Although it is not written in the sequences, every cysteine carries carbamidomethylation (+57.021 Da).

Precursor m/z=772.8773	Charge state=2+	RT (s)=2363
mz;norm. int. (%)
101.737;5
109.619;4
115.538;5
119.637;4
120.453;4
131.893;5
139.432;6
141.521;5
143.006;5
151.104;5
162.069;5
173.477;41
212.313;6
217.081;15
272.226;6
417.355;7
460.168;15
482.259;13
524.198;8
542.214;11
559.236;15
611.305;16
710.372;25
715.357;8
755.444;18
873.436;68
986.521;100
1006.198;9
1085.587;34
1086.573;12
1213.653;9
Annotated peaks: [(482.259, "y4"), (611.305, "y5"), (710.372, "y6"), (873.436, "y7"), (986.521, "y8"), (1085.587, "y9"), (1213.653, "y10"), (217.081, "b2"), (460.168, "b4"), (559.236, "b5"), (542.214, "b5-NH3")]
Candidate sequences:
#1 TDDQVLYVEYTAK: 0.99
Modified residues: none; Error: -0.4 ppm; Explained intensity: 66%; Backbone bonds with an ion: 8 of 12; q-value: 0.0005; Source protein: ABM domain-containing protein (SJAG_04326, B6K6J3); Position in protein: 123-135

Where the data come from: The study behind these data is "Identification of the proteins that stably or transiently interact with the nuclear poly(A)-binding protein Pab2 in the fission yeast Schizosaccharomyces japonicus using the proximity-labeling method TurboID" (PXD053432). Sample organism: Schizosaccharomyces japonicus. Sample conditions: material: vegetative cells; genotype: parental strain (untagged); treatment: no bait (parental control); extract: streptavidin enrichment of biotinylated proteins. Digest: trypsin. Fragmentation was carried out by HCD, with Orbitrap Fusion as the instrument.